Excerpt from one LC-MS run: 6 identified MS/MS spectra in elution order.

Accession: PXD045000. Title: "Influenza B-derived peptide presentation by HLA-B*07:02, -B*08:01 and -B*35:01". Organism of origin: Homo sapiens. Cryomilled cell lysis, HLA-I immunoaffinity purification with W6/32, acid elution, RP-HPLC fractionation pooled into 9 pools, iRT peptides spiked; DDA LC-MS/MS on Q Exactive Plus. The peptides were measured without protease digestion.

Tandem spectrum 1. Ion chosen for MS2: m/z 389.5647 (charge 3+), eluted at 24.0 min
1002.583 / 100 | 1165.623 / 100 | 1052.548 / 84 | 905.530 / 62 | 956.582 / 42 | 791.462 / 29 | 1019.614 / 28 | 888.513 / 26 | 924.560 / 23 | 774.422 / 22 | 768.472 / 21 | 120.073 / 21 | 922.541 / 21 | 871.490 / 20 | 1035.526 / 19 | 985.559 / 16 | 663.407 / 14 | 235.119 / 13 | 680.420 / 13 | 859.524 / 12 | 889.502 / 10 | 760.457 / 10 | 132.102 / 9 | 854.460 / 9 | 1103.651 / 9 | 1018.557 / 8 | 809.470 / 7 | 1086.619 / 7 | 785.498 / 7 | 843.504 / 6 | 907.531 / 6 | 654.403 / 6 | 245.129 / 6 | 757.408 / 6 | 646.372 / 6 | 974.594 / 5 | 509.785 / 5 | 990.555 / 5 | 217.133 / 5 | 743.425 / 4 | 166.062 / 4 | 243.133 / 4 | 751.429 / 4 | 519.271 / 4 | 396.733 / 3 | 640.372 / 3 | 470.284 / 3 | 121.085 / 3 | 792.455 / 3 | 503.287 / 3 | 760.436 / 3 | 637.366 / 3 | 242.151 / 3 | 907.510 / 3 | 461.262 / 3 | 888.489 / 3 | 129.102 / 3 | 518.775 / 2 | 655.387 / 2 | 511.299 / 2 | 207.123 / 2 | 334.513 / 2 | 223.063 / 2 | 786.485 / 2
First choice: FPHKRLQQL
Reliability: very strong, 98%
Next best: none close
Cleavages seen: 5 of 8
Peak assignments:
mz,ion
1002.583,y8-NH3
905.530,y7-NH3
1019.614,y8
768.472,y6-NH3
760.457,internal-PHKRLQ
132.102,y1
1018.557,b8-NH3
785.498,y6
907.531,b7
245.129,b2
509.785,b8-NH3²⁺
217.133,a2
243.133,y2-NH3
640.372,y5-NH3
242.151,y2-H2O

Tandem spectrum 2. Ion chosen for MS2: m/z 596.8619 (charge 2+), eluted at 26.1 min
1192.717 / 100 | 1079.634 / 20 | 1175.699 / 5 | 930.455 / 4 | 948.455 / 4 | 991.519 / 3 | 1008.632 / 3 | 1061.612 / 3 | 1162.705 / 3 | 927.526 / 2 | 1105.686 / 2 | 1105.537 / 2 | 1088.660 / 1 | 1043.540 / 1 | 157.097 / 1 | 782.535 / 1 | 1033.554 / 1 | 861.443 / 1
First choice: SPPELKRPRL
Reliability: strong, 90%
Next best: none close
Cleavages seen: 4 of 9
Peak assignments:
mz,ion
1192.717,p
1008.632,y8
1061.612,b9
1105.686,y9
1088.660,y9-NH3
157.097,a2
782.535,y6

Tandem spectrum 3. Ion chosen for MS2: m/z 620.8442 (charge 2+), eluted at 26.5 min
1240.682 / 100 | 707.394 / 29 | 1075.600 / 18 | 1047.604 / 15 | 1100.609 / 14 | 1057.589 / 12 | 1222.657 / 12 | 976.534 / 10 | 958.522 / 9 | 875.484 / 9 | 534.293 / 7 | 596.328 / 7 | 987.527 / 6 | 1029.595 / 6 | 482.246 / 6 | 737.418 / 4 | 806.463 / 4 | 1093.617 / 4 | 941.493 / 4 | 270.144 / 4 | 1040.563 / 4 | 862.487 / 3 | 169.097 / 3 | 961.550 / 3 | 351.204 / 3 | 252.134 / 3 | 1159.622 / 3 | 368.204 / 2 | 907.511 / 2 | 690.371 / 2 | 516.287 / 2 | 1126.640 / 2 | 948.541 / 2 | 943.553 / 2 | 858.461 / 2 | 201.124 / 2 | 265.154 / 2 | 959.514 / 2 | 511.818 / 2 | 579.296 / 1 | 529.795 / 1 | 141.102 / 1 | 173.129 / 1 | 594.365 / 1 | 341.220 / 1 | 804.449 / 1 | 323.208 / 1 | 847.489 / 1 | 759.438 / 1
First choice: NPRNPKPATVF
Reliability: very strong, 99%
Next best: none close
Cleavages seen: 10 of 10
Peak assignments:
mz,ion
1240.682,p
707.394,b6
1075.600,b10
1047.604,a10
1057.589,b10-H2O
976.534,b9
958.522,b9-H2O
875.484,b8
534.293,y5
1029.595,y9
482.246,b4
270.144,internal-PAT
252.134,internal-PAT-H2O
368.204,b3
690.371,b6-NH3
516.287,y5-H2O
1126.640,y10
948.541,a9
858.461,b8-NH3
265.154,y2
959.514,b9-NH3
579.296,b5
529.795,b10-NH3²⁺
594.365,internal-PKPATV
804.449,b7
323.208,internal-PKP
847.489,a8
759.438,y7

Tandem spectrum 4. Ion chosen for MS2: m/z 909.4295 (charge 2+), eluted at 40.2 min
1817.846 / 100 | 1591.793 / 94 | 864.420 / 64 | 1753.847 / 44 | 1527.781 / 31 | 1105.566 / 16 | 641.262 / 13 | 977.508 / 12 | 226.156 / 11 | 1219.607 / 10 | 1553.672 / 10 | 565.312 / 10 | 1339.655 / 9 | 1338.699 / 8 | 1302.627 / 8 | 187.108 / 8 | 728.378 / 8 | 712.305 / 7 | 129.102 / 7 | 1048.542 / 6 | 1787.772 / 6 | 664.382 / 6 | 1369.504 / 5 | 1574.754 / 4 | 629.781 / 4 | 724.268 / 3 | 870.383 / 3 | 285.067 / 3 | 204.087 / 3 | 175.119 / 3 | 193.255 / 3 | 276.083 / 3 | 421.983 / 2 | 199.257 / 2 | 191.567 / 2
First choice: (pyro)-QDPKM(ox)NGALPSDAVGYR
Reliability: very strong, 99%
Next best: none close
Cleavages seen: 8 of 16
Peak assignments:
mz,ion
1817.846,p
1591.793,y15
864.420,y8
1105.566,y11
977.508,y9
226.156,internal-PK
1219.607,y12
565.312,y5
1048.542,y10
1574.754,y15-NH3
175.119,y1

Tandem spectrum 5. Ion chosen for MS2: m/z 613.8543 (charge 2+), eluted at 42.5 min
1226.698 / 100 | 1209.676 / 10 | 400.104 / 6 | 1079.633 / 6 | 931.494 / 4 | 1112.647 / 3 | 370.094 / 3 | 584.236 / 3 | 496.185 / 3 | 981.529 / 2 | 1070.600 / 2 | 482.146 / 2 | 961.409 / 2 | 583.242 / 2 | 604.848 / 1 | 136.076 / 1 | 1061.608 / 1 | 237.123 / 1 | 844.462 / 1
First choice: RPQELPRLAF
Reliability: strong, 90%
Next best: none close
Cleavages seen: 3 of 9
Peak assignments:
mz,ion
1226.698,p
1070.600,y9
604.848,p-H2O²⁺
1061.608,b9
237.123,y2

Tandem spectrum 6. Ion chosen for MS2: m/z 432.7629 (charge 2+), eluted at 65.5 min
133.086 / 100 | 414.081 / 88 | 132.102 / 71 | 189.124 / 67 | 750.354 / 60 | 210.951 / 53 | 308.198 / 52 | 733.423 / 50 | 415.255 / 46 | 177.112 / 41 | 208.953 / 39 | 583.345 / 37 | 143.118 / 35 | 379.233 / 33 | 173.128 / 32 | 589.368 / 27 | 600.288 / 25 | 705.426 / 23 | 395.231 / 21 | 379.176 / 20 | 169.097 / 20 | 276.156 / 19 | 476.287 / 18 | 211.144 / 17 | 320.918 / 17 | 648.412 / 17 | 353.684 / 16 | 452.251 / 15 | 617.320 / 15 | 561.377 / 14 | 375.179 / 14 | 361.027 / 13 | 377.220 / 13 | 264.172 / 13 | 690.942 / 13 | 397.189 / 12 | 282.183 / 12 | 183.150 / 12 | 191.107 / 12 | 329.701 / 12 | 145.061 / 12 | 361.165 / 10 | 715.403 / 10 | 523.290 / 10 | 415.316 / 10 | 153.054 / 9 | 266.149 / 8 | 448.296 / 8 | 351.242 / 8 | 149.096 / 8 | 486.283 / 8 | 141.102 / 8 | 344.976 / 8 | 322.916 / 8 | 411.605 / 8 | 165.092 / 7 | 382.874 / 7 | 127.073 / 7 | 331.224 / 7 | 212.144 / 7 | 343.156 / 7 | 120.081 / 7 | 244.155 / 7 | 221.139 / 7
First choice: APLPPLSGL
Reliability: very strong, 98%
Next best: none close
Cleavages seen: 7 of 8
Peak assignments:
mz,ion
132.102,y1
189.124,y2
308.198,internal-PLP
733.423,b8
583.345,y6
379.233,b4
589.368,b6
705.426,a8
395.231,internal-PPLS
169.097,b2
276.156,y3
476.287,b5
452.251,internal-PPLSG
561.377,a6
264.172,b3-H2O
282.183,b3
715.403,b8-H2O
351.242,a4
141.102,a2